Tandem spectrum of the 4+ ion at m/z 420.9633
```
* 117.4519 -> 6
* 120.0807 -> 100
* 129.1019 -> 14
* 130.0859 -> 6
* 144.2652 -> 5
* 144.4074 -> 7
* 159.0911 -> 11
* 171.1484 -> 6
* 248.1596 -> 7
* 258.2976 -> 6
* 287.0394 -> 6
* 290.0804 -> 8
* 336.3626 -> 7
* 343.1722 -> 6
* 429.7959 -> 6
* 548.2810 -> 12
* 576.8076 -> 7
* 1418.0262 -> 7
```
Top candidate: FPC(+57.02)ELHLVHWNTK
Match confidence: 90%
Chemical formula: C78H113N21O19S; Matched intensity: 72%
Peaks accounted for: 120.0807 is immonium F; 129.1019 is y1-H2O; 130.0859 is y1-NH3; 159.0911 is immonium W; 248.1596 is y2; 290.0804 is int. C(+57.02)E; 343.1722 is y5 2+; 548.2810 is y4

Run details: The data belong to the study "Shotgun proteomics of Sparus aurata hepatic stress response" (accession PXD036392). The sample derives from Sparus aurata. The sample: material: liver; trial: overcrowding; time: 54 days. Protease: trypsin. Measured on Q Exactive.